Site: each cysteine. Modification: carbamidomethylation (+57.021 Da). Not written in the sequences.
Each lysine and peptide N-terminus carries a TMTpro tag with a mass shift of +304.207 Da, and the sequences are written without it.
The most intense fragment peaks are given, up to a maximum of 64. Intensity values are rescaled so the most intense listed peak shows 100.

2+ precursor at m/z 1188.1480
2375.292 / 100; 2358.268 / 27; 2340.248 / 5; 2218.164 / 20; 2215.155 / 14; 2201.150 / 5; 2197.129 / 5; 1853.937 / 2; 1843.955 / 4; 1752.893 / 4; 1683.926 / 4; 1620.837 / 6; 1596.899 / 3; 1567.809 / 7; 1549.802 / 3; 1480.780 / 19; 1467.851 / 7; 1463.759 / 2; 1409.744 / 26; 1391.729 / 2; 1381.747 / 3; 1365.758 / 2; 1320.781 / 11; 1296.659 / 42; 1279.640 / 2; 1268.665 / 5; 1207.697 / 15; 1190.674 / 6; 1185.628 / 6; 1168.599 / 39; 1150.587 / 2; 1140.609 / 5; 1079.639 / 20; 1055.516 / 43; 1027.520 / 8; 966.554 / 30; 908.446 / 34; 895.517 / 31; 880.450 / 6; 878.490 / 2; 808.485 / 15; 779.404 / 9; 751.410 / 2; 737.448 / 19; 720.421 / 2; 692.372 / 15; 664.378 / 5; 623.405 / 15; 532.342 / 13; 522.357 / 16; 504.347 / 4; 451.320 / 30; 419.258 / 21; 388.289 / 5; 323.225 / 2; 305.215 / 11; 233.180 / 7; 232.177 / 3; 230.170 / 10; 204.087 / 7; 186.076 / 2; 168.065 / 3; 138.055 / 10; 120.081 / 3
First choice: NLCSEFLQLASANTAK
Reliability: firm
Other contenders: none
Molecular formula: C91[13C]14H173N23[15N]4O32S | Monoisotopic mass: 2374.2812 Da | Backbone bonds with an ion: 15 of 15 | Species: Rattus norvegicus | Measured neutral mass: 2374.281 Da | Order taken from the database: none
Ion assignments: 2375.292 prec; 1055.516 b6; 1296.659 b8; 1168.599 b7; 908.446 b5; 895.517 y6; 451.320 y1; 966.554 y7; 1409.744 b9; 419.258 b1; 1079.639 y8; 737.448 y4; 1480.780 b10; 522.357 y2; 1207.697 y9; 623.405 y3; 692.372 b3; 808.485 y5; 532.342 b2; 305.215 tag ion; 1320.781 y10; 779.404 b4; 1027.520 a6; 1467.851 y11; 1567.809 b11; 880.450 a5; 1620.837 b12-H2O; 1190.674 y9-NH3; 664.378 a3; 1268.665 a8; 1140.609 a7; 504.347 a2; 1683.926 y13; 1752.893 b13; 1843.955 y14; 1381.747 a9; 1549.802 b11-H2O; 120.081 immonium F; 1596.899 y12; 720.421 y4-NH3; 1463.759 b10-NH3; 1853.937 b14; 751.410 a4; 878.490 y6-NH3; 1279.640 b8-NH3; 1150.587 b7-H2O; 1391.729 b9-H2O

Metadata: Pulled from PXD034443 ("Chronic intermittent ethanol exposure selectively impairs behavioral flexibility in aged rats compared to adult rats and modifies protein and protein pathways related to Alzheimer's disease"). In terms of species, the sample is from Rattus norvegicus. Sample details: material: hippocampus; time: aged (70 weeks old at start); tmt mix: ethanol gavage and water gavage rats; fraction: 12. The proteins were cleaved with trypsin. Tandem mass spectra were obtained on Q Exactive HF.